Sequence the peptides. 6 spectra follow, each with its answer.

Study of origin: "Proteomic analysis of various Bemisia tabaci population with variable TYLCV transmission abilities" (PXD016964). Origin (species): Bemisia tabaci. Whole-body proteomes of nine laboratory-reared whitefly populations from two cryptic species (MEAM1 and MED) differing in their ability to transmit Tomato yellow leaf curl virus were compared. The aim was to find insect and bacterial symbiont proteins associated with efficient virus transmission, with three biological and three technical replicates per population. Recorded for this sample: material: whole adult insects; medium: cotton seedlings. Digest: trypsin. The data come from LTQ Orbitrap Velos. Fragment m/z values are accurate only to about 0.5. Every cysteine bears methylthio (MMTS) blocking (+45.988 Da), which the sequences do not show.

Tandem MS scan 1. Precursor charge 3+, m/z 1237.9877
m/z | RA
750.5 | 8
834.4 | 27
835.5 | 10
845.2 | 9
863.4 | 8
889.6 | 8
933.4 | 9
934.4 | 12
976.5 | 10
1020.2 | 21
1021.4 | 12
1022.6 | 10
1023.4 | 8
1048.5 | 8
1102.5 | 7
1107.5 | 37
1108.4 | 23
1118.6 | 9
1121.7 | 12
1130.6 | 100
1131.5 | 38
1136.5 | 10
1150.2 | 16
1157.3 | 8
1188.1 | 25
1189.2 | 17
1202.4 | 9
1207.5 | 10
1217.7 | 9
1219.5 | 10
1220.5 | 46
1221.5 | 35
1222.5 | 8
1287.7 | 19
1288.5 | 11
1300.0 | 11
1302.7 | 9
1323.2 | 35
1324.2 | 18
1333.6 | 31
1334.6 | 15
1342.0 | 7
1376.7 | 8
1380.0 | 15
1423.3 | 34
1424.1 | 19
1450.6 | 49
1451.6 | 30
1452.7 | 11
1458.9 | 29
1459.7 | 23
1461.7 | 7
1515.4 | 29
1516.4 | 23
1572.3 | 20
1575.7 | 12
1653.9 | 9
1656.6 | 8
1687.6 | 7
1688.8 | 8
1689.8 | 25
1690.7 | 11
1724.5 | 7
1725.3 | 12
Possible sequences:
1. YVAAYLLASLAAKDPTEEDINKILSSVGIESDSVK with an M+2 precursor, probability 99%
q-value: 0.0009 | Neutral mass: 3710.941 Da (M+2 peak)
Peak annotations:
834.4: y8
933.4: y9 +V
1020.2: y10 +S
1107.5: y11 +S
1220.5: y12 +L
1333.6: y13 +I
1461.7: y14 +K
1575.7: y15 +N
1130.6: y21²⁺
1188.1: y22²⁺ +D
1287.7: y24²⁺ +AK
1323.2: y25²⁺ +A
1423.3: y27²⁺ +SL
1102.5: y31³⁺
1136.5: b11
1207.5: b12 +A
1450.6: b14 +KD
889.6: b17²⁺ +PTE
934.4: b9-H2O
1118.6: b11-H2O
1380.0: y26²⁺ or b26-H2O²⁺
835.5: y8+i
1021.4: y10+i
1108.4: y11+i
1221.5: y12+i
1334.6: y13+i
1451.6: b14+i

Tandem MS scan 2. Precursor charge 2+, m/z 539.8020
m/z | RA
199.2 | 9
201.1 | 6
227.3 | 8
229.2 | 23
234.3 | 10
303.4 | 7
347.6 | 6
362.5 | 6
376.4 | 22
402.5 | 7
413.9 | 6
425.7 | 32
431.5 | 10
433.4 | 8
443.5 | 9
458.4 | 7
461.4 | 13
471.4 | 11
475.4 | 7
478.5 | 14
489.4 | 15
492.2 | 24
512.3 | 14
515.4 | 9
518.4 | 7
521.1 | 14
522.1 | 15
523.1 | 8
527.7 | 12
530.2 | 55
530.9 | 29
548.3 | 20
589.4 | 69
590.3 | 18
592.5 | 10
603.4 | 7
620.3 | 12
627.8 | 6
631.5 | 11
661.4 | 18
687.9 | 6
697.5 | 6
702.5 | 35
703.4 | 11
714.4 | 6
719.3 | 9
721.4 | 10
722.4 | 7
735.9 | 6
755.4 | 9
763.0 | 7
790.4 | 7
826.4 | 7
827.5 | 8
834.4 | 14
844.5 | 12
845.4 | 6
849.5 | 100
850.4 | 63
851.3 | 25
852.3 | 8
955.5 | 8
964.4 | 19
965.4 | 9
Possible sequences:
1. IDFINQLSK with an M+1 precursor, probability 99%
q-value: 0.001 | Neutral mass: 1077.589 Da (M+1 peak)
Peak annotations:
234.3: y2 +SK
475.4: y4 +QL
589.4: y5 +N
702.5: y6 +I
849.5: y7 +F
425.7: y7²⁺
229.2: b2 +ID
489.4: b4 +FI
603.4: b5 +N
844.5: b7 +QL
458.4: y4-NH3
714.4: b6-NH3
826.4: b7-H2O
827.5: b7-NH3
201.1: a2
530.2: parent-H2O²⁺
590.3: y5+i
703.4: y6+i
845.4: b7+i
850.4: y7+i

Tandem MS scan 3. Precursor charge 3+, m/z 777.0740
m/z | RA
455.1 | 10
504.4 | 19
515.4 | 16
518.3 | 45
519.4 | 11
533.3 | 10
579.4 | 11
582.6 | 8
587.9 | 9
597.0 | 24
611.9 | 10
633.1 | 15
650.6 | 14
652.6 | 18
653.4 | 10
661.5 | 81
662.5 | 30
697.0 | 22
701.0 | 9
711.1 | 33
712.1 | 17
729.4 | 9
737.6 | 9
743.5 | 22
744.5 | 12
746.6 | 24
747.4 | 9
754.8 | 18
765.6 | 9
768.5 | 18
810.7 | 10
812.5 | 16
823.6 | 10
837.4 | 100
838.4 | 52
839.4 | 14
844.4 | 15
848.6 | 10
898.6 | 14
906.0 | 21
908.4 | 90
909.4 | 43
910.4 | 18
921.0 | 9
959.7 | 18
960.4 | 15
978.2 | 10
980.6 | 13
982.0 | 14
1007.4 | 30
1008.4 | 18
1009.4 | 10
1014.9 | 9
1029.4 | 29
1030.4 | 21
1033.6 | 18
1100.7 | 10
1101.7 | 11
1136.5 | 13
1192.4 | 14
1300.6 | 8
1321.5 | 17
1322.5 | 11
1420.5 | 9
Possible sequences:
1. VYNRPITGQYEVAGFDSGVKK with an M+1 precursor, probability 99%
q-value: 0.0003 | Neutral mass: 2328.200 Da (M+1 peak)
Peak annotations:
518.3: y5
633.1: y6 +D
837.4: y8 +GF
908.4: y9 +A
1007.4: y10 +V
504.4: y10²⁺
1136.5: y11 +E
898.6: y17²⁺
1033.6: y19²⁺ +NR
533.3: b4
844.4: b7 +PIT
1029.4: b9 +GQ
515.4: b9²⁺
597.0: b10²⁺ +Y
1321.5: b11 +E
661.5: b11²⁺
711.1: b12²⁺ +V
746.6: b13²⁺ +A
848.6: b15²⁺ +GF
906.0: b16²⁺ +D
978.2: b18²⁺ +SG
519.4: y5+i
838.4: y8+i
909.4: y9+i
1008.4: y10+i
1030.4: b9+i
1322.5: b11+i

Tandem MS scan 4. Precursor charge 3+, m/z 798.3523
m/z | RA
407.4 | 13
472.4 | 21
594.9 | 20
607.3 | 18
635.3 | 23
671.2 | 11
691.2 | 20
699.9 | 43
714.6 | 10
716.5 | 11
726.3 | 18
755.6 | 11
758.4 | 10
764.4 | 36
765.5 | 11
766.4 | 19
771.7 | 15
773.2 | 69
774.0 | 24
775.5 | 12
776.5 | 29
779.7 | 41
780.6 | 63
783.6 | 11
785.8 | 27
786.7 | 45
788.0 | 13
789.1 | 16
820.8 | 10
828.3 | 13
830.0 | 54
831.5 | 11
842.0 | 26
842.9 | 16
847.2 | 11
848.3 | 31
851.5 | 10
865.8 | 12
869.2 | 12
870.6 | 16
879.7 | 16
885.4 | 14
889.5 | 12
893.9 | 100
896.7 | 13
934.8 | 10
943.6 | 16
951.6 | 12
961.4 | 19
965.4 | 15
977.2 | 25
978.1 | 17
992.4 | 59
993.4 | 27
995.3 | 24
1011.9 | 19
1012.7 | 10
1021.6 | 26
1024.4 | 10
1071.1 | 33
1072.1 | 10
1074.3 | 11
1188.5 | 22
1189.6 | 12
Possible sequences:
1. CATDAVQIFGGN[Deamidated]GFNSEYPVEK, probability 95%
Mass error: -0.0 ppm | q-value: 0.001 | Neutral mass: 2392.035 Da
Peak annotations:
472.4: y4
635.3: y5 +Y
764.4: y6 +E
851.5: y7 +S
965.4: y8 +N
671.2: y12²⁺
699.9: y13²⁺ +G
773.2: y14²⁺ +F
830.0: y15²⁺ +I
893.9: y16²⁺ +Q
943.6: y17²⁺ +V
607.3: b6
848.3: b8 +QI
995.3: b9 +F
961.4: b18²⁺
765.5: y6+i

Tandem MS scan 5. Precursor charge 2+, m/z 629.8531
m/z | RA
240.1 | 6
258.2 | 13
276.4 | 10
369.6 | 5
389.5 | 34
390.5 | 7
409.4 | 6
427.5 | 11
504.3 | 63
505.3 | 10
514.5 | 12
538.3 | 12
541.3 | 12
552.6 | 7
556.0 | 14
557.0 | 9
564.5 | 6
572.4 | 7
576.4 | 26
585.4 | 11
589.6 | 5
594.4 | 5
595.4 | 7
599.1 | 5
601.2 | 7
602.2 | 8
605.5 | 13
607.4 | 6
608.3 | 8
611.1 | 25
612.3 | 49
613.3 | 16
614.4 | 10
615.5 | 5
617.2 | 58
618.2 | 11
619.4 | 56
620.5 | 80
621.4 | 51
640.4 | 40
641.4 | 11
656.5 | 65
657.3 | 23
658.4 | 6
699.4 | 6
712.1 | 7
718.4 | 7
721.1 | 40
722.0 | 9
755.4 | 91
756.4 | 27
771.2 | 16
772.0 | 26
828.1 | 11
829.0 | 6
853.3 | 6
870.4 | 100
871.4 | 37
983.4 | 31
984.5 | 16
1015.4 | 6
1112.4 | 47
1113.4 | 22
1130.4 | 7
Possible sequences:
1. RLVTAVN[Deamidated]DIEK, probability 99%
Mass error: -1.0 ppm | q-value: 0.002 | Neutral mass: 1257.692 Da
Peak annotations:
276.4: y2 +EK
389.5: y3 +I
504.3: y4 +D
619.4: y5 +N[Deamidated]
718.4: y6 +V
541.3: b5
640.4: b6 +V
755.4: b7 +N[Deamidated]
870.4: b8 +D
983.4: b9 +I
1112.4: b10 +E
258.2: y2-H2O
601.2: y5-H2O
602.2: y5-NH3
853.3: b8-NH3
620.5: parent-H2O²⁺
390.5: y3+i
505.3: y4+i
641.4: b6+i
756.4: b7+i
871.4: b8+i
984.5: b9+i
1113.4: b10+i

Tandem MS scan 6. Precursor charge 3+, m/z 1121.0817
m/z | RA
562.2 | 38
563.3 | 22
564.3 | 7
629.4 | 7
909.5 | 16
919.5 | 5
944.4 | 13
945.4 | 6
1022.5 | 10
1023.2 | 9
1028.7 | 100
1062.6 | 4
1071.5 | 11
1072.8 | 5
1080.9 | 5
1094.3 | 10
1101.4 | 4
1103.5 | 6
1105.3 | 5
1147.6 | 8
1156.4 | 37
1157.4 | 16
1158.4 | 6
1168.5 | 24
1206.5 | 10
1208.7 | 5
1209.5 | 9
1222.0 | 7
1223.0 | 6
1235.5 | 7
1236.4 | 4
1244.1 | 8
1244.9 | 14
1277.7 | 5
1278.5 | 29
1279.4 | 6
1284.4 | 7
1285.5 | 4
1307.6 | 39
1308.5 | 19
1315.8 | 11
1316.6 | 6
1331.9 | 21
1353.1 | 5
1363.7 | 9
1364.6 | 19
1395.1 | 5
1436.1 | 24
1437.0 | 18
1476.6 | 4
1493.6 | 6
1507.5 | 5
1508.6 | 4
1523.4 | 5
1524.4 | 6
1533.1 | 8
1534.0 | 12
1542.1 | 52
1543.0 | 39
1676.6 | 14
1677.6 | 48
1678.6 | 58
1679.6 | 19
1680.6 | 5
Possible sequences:
1. CKPDGSIGNCCSGYCFQEKPDWEYGICK with an M+1 precursor, probability 90%
2. CKPDGSIGN[Deamidated]CCSGYCFQEKPDWEYGICK, probability 10%
The extra dalton could be deamidation or an isotope peak.
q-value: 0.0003 | Neutral mass: 3360.223 Da (M+1 peak)
Peak annotations (first sequence):
629.4: y5
944.4: y7 +WE
1156.4: y9 +PD
1284.4: y10 +K
919.5: y14²⁺
1072.8: y17²⁺ +SGY
1147.6: y18²⁺ +C
1222.0: y19²⁺ +C
1307.6: y21²⁺ +GN
1436.1: y24²⁺ +GSI
1493.6: y25²⁺ +D
1542.1: y26²⁺ +P
1028.7: y26³⁺
1071.5: y27³⁺ +K
1523.4: b14
1476.6: b25²⁺
1022.5: b26³⁺ or y26-H2O³⁺
1094.3: b19-H2O²⁺ or b19-NH3²⁺
945.4: y7+i
1157.4: y9+i
1285.5: y10+i